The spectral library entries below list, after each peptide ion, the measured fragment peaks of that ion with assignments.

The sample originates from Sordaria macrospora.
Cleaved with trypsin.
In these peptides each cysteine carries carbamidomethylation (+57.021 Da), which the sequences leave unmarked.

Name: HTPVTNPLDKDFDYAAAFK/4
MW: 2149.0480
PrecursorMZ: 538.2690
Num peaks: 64
154.589 6
166.097 8
169.133 7 int PV-28
183.149 22 int PL-28
197.128 8 int PV
198.087 8 int TN-18
209.091 5
211.119 5 a2
211.144 7 int PL
214.119 7 int AAA
216.098 8 int TN
226.119 11
234.168 13
235.107 7 int YA
239.113 85 b2
244.129 9 int DK
251.103 5
261.159 6
275.114 17
280.164 7
292.139 13
294.181 36 y2
326.171 15 int PLD
365.218 28 y3
389.168 11
389.231 6
407.224 33
412.218 10 int PVTN
417.224 16 b4-18
425.230 5
435.234 39 b4
436.254 56 y4
465.320 14
500.262 14
501.253 12
506.227 5 int DKDF
507.292 46 y5
518.272 51 b5-18
520.309 6
523.318 9
536.284 9 b5
569.291 9 int PLDKD
587.296 5
632.317 21 b6-18
639.366 5
646.307 5
650.325 31 b6
670.356 38 y6
702.349 6 y12^2
702.847 10
751.372 22
785.382 23 y7
831.388 20
832.375 6
932.450 20 y8
994.451 7
1047.479 41 y9
1136.518 6
1175.571 27 y10
1207.544 6
1243.591 5
1290.587 32
1291.606 11
1500.733 100 y13
Confidence in the match: 0.99

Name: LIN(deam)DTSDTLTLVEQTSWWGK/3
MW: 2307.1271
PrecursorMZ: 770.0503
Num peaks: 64
159.086 34
185.165 5 int LV-28
186.123 6 y2-18
187.144 10 int TL-28
199.180 89 a2
201.123 5 int IN(deam)-28
204.134 53 y2
213.159 5 int LV
215.139 11 int TL
227.175 29 b2
229.118 12 int IN(deam)
240.098 14 int EQ-18
258.108 7 int EQ
274.118 4 int SW
286.103 5 int DTS-18
304.115 4 int DTS
332.108 4 int N(deam)DT
341.144 4
357.156 3
390.213 75 y3
410.165 3
457.227 3 b4
500.234 6
516.155 3
534.166 10
576.292 38 y4
596.245 4
617.205 9
635.211 11
663.323 53 y5
730.284 22
748.298 15
760.329 10 b7
764.371 53 y6
813.323 13
831.338 27
843.366 18 b8-18
849.344 7
861.385 16 b8
862.377 6
874.411 7 y7-18
875.407 36 y7-17
892.432 38 y7
926.415 18
944.420 41
956.450 6 b9-18
962.418 6
963.434 5
974.456 14 b9
986.437 4
1003.461 21 y8-18
1021.473 100 y8
1023.463 4
1039.484 9
1043.486 3
1057.509 77 b10-18
1075.510 22 b10
1103.518 5 y9-17
1120.545 48 y9
1170.584 7 b11-18
1171.575 10 b11-17
1188.576 15 b11
1233.614 16 y10
1334.654 14 y11
Confidence in the match: 0.95

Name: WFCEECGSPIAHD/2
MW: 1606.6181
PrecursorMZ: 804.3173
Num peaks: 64
120.081 10 imm(F)
130.065 16
132.081 8
133.043 16 imm(C(cam))
159.092 52 imm(W)
165.102 6
170.060 26
183.149 4
187.087 5
196.464 8
199.072 3
209.103 15 int AH
234.128 36
244.112 8
253.094 3 y2-18
261.138 20
262.087 8 int CE-28
271.103 66 y2
289.133 74
290.080 23 int CE
306.160 83 a2
308.107 10 int FC
317.128 22
334.154 30 b2
342.140 43 y3
358.156 7
386.150 13
401.112 5 int CEE-18
403.177 4
419.122 23 int CEE
419.238 7 int PIAH
437.148 4 int FCE
487.197 4
494.185 19 b3
515.195 7
545.168 4
552.278 84 y5
563.286 4
578.201 4
606.202 8
623.229 4 b4
639.309 15 y6
678.320 10 y7-18
696.329 45 y7
707.247 7
723.325 7
735.249 6
839.332 4
852.357 4
856.360 50 y8
933.337 3
967.385 23 y9-18
981.412 4
985.400 43 y9
1004.388 6
1078.406 4
1096.436 19 y10-18
1114.444 52 y10
1141.432 8
1256.455 9 y11-18
1257.435 14
1274.478 100 y11
1403.529 4 y12-18
1421.552 32 y12
Confidence in the match: 0.99